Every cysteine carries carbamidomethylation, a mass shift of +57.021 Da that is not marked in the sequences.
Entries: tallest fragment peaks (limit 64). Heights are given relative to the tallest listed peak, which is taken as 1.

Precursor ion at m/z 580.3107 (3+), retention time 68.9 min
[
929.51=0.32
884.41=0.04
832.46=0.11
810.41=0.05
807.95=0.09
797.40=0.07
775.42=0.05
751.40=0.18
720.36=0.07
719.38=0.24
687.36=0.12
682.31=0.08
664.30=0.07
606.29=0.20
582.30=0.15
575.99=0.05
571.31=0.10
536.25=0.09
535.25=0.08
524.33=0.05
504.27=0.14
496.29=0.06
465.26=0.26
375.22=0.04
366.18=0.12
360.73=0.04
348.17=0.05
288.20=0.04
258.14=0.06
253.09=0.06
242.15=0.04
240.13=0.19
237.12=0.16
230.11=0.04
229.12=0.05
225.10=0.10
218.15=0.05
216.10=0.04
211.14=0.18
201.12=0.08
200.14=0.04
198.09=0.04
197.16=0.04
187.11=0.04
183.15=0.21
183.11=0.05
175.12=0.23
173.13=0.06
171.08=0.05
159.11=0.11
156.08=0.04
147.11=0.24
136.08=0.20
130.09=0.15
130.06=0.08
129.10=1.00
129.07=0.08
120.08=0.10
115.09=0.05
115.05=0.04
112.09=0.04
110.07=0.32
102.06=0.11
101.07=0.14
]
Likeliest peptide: LDHSTQKPLIACVEK
How sure: 99%
Alternatives: none
Mods: only the fixed ones
Calculated mass: 1737.9084 Da
Precursor error: +1.1 ppm
Bonds covered: 10 of 14
Species: Homo sapiens
Observed mass: 1737.910 Da
Residues whose order the peaks leave open: L1-D2, S4-Q6, V13-E14
Ions assigned: 101.07 (Imm-Q) | 102.06 (Imm-E) | 110.07 (Imm-H) | 129.10 (y1-H2O) | 130.09 (y1-NH3) | 147.11 (y1) | 201.12 (a2) | 229.12 (b2) | 258.14 (y2-H2O) | 348.17 (b3-H2O) | 366.18 (b3) | 375.22 (y3) | 465.26 (y8^2+) | 504.27 (y13^3+) | 535.25 (y4) | 536.25 (b5-H2O) | 606.29 (y5) | 664.30 (b6-H2O) | 682.31 (b6) | 719.38 (y6) | 810.41 (b7) | 832.46 (y7) | 929.51 (y8)

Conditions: Species: Homo sapiens. How were the ions fragmented? By HCD.